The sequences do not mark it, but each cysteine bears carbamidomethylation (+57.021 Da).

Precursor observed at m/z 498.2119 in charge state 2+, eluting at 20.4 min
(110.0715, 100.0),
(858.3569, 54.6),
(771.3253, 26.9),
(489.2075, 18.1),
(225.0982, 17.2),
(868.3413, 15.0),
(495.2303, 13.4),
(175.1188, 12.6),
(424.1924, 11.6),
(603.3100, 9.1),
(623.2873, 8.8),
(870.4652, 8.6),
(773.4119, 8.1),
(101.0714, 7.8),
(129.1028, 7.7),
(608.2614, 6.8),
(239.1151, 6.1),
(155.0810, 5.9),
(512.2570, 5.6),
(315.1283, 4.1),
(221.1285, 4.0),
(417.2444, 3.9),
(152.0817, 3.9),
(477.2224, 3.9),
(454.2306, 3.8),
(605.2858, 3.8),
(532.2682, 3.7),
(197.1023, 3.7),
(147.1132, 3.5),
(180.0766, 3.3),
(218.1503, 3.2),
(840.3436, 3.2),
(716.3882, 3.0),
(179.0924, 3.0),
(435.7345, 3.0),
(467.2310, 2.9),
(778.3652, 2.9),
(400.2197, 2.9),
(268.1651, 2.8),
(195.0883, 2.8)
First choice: HSYCCIR, probability 98%
Mods: only the fixed ones
Chemical formula: C40H62N14O12S2
Calculated mass: 994.4113 Da
Precursor error: -2.1 ppm
Bonds covered: 4 of 6
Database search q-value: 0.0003
Order not fixed by the main ion series: C4-I6
Peak labels: 110.0715 -> Imm-H, 858.3569 -> y6, 771.3253 -> y5, 489.2075 -> parent-H2O^2+, 225.0982 -> b2, 175.1188 -> y1, 608.2614 -> y4, 197.1023 -> a2, 840.3436 -> y6-H2O

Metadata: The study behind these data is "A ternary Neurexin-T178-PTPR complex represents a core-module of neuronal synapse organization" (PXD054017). The study covers Mus musculus and Rattus norvegicus. The protease used was trypsin.